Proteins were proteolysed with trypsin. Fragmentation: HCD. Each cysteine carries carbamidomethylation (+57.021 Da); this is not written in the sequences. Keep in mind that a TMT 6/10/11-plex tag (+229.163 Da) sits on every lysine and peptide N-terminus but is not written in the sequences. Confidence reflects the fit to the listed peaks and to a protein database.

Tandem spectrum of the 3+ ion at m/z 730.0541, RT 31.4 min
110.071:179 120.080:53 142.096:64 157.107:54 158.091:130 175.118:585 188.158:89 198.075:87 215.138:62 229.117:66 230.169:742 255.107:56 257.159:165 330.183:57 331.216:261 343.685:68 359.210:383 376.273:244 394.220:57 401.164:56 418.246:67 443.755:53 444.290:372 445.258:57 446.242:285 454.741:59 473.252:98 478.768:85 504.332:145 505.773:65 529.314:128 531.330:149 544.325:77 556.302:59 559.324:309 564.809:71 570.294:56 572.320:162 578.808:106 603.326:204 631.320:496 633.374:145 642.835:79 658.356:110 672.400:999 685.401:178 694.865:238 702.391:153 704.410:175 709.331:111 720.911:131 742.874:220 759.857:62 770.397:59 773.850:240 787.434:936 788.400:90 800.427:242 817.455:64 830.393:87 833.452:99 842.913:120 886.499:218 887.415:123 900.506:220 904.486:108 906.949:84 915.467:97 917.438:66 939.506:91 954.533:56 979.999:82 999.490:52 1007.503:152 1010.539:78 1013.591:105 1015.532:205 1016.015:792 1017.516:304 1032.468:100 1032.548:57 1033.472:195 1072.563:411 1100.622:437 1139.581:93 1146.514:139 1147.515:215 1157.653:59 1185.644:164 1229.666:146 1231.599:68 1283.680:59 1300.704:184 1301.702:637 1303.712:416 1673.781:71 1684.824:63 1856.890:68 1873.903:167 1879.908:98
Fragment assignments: 230.169 intact tag | 331.216 a(1) | 359.210 b(1) | 376.273 y(1) | 401.164 int AEAE | 445.258 a(2) | 473.252 b(2) | 478.768 b(6) 2+ | 504.332 y(2) | 505.773 b(7)-NH3 2+ | 544.325 a(3) | 570.294 b(8)-NH3 2+ | 572.320 b(3) | 578.808 b(8) 2+ | 633.374 y(3) | 642.835 b(9) 2+ | 685.401 b(4) | 694.865 y(10) 2+ | 704.410 y(4) | 742.874 b(11) 2+ | 800.427 b(5) | 833.452 y(5) | 842.913 b(13) 2+ | 904.486 y(6) | 906.949 b(14) 2+ | 915.467 y(14) 2+ | 939.506 b(6)-NH3 | 1010.539 b(7)-NH3 | 1032.548 y(7) | 1139.581 b(8)-NH3 | 1684.824 b(13)
Peptide call: ENVLDRAEQAEAEQK - secure, 99%
Molecular formula: C86[13C]8H156N24[15N]2O33; Calculated monoisotopic mass: 2187.1537 Da; Error: -6.0 ppm; Share of listed intensity explained: 26%; Bonds covered: 13 of 14; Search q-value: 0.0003; Order not shown by the fragments: A7-E8